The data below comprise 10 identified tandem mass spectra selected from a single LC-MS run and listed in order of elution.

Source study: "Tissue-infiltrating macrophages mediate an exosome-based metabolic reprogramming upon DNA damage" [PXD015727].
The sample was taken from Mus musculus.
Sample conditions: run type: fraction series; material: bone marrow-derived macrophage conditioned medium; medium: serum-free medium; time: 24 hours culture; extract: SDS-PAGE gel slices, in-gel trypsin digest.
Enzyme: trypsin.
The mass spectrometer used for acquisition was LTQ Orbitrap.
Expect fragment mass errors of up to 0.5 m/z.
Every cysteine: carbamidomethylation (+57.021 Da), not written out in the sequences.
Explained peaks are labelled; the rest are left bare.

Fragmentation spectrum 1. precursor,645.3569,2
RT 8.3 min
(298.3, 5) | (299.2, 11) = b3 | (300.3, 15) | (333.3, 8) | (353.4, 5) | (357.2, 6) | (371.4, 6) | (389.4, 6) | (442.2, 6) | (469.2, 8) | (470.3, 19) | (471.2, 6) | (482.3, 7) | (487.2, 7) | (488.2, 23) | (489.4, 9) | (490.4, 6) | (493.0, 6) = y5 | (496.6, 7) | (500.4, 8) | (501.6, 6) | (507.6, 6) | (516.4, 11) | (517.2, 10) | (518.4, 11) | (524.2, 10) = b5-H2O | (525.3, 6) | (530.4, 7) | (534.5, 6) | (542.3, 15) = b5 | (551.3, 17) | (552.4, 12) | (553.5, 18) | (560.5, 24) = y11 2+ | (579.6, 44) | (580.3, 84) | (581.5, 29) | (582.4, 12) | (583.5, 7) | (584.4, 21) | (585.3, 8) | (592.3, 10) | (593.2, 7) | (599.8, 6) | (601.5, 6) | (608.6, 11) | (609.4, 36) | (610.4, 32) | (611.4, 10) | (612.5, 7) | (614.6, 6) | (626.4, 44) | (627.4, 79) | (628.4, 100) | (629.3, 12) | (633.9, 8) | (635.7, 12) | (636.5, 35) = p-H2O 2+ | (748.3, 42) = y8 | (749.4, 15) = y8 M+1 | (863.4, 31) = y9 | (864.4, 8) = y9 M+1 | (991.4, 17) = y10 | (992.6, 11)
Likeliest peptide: AVKKDPSASATSK
Reliability: high
Theoretical neutral mass: 1288.6987 Da; Precursor error: +0.4 ppm

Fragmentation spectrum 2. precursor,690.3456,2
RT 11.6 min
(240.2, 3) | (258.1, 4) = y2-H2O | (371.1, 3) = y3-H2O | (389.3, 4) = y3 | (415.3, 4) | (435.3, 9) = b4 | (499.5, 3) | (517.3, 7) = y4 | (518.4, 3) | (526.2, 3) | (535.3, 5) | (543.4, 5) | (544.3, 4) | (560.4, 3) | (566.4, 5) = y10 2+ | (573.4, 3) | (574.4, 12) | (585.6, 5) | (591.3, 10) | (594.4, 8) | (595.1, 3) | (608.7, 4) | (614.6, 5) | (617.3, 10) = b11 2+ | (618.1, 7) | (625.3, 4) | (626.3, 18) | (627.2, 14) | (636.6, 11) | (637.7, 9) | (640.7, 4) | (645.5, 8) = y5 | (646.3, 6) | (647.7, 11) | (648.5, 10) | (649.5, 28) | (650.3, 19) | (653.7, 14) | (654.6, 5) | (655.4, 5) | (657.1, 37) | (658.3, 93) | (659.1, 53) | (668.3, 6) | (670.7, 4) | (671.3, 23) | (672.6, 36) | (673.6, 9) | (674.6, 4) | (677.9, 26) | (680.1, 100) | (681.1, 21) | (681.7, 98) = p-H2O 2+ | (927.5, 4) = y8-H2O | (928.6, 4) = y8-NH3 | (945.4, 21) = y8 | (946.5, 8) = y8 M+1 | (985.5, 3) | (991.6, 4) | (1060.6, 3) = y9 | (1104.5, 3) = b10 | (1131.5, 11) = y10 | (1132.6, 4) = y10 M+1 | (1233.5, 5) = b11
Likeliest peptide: TM[Oxidation]ADGNEKKLEK
Reliability: high
Theoretical neutral mass: 1378.6762 Da; Precursor error: +0.3 ppm

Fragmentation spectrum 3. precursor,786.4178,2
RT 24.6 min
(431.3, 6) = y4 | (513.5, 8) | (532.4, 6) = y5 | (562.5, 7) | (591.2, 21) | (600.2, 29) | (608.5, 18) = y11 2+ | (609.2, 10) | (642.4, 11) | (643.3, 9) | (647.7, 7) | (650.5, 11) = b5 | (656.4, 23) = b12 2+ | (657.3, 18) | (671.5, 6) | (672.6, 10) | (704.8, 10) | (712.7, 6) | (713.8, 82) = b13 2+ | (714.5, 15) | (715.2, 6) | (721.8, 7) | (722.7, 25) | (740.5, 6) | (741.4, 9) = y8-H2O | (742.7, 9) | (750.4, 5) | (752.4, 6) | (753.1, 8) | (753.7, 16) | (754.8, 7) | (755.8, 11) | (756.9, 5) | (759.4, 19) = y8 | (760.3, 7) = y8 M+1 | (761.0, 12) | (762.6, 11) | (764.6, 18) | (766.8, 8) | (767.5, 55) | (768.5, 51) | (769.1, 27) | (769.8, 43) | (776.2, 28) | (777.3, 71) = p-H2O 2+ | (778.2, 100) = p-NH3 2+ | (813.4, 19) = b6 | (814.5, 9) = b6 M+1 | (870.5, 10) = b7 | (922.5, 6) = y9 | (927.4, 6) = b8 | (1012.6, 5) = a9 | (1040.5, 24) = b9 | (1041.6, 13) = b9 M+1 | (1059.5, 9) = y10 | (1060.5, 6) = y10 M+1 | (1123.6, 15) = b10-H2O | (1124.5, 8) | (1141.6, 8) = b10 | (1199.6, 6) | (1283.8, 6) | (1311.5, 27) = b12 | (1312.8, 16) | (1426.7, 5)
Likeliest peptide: LNERHYGGLTGLNK
Reliability: high
Theoretical neutral mass: 1570.8216 Da; Precursor error: -0.3 ppm

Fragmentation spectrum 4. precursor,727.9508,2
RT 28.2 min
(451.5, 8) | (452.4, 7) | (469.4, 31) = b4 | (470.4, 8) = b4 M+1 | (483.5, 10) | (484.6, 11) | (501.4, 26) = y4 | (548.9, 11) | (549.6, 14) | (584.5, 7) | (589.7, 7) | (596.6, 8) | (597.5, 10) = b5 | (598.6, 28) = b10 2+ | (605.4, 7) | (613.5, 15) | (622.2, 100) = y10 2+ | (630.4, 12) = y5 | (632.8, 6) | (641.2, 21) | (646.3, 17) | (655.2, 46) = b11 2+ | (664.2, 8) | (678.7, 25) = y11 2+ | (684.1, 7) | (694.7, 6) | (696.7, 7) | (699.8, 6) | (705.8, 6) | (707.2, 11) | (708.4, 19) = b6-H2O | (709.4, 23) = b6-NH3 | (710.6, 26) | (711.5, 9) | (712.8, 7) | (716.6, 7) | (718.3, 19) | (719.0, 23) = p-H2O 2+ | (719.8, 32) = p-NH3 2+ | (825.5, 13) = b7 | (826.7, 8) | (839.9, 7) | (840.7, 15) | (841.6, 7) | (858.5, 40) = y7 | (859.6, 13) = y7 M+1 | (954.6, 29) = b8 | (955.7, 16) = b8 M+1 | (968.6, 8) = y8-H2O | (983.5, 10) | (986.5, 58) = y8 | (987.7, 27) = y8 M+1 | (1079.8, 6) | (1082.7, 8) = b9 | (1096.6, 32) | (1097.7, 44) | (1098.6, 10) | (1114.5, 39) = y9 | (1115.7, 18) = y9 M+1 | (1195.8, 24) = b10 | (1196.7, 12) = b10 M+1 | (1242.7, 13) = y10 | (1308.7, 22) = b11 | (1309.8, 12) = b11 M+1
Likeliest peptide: VLKQKEVEQLIK
Reliability: high
Theoretical neutral mass: 1453.8868 Da; Precursor error: +0.2 ppm

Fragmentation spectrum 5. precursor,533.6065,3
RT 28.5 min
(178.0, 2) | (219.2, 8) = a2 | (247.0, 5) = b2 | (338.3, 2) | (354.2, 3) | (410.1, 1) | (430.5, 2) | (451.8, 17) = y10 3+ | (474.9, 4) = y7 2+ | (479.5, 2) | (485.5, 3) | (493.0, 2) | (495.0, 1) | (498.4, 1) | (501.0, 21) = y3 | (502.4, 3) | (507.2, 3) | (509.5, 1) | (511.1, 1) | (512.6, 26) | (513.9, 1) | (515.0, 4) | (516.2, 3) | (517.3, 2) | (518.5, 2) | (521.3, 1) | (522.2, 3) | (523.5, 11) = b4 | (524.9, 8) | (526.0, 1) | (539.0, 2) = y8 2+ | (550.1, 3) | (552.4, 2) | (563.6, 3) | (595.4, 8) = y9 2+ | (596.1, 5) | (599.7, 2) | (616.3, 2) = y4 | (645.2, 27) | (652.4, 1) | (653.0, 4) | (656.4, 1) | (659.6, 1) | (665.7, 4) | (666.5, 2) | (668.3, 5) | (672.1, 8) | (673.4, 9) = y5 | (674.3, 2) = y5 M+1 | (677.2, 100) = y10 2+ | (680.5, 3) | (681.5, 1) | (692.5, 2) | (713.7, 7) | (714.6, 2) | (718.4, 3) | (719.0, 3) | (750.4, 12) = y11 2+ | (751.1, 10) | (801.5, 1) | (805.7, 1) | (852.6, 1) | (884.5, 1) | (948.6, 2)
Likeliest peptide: VFYLKM[Oxidation]KGDYYR
Reliability: high
Theoretical neutral mass: 1597.7963 Da; Precursor error: +0.9 ppm

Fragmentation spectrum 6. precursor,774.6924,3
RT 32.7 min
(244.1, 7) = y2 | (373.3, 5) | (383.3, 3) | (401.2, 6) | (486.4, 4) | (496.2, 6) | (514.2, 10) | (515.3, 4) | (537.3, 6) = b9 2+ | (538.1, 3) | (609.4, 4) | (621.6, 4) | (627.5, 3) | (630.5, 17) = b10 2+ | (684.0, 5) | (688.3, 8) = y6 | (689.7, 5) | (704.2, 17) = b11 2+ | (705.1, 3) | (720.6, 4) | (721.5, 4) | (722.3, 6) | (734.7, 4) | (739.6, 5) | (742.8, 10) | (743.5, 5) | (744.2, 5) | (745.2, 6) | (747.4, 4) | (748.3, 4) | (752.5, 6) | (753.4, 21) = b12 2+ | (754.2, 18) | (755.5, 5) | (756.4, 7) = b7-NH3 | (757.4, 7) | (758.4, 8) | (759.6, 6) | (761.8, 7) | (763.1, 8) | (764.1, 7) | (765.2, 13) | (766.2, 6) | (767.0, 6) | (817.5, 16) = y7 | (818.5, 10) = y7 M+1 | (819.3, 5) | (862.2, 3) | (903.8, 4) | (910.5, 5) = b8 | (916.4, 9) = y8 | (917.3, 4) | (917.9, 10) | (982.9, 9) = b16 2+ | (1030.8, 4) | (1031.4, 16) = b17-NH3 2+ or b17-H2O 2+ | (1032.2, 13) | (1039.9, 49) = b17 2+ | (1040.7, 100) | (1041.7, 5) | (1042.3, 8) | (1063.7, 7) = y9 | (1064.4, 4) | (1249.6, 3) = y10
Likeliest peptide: ASDSKHFHYWFVESQNDPK
Reliability: high
Theoretical neutral mass: 2321.0501 Da; Precursor error: +2.2 ppm

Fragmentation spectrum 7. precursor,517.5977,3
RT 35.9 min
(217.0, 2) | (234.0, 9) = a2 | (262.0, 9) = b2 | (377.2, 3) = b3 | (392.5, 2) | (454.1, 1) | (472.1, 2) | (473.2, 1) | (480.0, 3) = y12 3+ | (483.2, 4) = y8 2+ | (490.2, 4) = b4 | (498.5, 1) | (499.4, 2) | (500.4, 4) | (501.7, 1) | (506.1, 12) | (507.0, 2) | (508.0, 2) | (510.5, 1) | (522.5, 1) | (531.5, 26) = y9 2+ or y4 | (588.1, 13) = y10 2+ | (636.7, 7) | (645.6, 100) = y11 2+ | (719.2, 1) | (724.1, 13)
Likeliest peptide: NFDIPKGM[Oxidation]TGIWR
Reliability: high
Theoretical neutral mass: 1549.7711 Da; Precursor error: +0.1 ppm

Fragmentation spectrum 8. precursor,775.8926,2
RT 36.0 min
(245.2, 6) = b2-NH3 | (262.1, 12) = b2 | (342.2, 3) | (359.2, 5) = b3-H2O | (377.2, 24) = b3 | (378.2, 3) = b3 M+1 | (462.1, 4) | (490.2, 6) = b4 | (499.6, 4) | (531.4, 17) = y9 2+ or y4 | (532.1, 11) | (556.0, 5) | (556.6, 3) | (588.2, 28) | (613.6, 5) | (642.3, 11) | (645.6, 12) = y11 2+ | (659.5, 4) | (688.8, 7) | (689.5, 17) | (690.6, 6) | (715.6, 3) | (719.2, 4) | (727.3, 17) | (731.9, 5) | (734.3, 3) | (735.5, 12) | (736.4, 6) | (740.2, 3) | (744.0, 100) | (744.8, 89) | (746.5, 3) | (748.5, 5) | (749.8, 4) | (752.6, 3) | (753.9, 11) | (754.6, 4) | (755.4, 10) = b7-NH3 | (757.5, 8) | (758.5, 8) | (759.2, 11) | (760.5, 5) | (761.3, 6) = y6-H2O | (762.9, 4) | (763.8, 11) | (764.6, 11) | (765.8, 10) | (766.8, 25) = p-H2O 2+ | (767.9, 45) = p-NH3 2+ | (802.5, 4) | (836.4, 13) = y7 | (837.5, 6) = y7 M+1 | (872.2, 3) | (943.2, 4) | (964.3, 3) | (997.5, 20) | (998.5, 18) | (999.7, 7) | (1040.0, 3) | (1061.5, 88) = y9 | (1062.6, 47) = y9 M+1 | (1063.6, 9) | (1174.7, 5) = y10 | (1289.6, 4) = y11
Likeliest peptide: NFDIPKGM[Oxidation]TGIWR
Reliability: high
Theoretical neutral mass: 1549.7711 Da; Precursor error: -0.3 ppm

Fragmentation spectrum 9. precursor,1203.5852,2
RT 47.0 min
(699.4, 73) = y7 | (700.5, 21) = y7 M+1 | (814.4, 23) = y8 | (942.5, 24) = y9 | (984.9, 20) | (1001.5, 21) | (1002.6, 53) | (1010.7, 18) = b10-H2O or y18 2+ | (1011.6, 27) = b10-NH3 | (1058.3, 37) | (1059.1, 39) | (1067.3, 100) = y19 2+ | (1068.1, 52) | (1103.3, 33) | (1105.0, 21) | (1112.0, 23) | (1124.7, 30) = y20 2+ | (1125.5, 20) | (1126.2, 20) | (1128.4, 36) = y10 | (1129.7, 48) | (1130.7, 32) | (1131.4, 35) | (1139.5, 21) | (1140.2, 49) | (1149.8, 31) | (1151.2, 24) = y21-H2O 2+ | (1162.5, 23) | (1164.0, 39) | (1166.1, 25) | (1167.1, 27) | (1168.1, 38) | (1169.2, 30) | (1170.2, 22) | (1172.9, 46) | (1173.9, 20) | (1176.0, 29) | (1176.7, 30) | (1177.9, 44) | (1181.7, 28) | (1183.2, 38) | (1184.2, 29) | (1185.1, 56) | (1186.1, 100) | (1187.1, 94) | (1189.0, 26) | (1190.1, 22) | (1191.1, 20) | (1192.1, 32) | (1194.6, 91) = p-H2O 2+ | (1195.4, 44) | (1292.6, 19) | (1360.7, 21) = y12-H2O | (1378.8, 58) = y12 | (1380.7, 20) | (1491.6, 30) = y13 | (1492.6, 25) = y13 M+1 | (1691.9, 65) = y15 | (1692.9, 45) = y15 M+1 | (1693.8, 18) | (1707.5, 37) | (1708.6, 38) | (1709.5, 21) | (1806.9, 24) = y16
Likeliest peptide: SADLNVDSIISYWKDHGAASEK
Reliability: high
Theoretical neutral mass: 2405.1499 Da; Precursor error: +2.5 ppm

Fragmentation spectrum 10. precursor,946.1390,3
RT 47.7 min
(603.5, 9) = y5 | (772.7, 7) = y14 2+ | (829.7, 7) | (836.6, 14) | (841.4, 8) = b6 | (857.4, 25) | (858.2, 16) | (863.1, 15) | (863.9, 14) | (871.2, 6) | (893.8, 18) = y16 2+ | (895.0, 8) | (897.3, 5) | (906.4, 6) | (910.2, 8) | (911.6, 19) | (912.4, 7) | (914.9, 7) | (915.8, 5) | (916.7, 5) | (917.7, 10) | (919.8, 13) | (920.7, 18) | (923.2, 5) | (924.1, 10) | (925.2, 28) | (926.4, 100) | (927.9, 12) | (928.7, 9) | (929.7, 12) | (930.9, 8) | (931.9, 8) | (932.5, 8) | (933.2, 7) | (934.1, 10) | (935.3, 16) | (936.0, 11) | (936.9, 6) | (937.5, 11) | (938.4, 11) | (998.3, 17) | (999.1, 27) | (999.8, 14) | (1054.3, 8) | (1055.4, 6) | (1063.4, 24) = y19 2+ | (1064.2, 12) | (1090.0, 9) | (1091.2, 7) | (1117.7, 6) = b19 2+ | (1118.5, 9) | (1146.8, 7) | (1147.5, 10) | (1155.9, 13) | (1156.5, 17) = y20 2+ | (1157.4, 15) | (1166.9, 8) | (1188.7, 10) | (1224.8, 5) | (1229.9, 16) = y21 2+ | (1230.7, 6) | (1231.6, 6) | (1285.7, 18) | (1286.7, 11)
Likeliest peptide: SYQM[Oxidation]WEPLELTSGKDQPQVPAIFR
Reliability: fairly high
Theoretical neutral mass: 2835.3902 Da; Precursor error: +1.8 ppm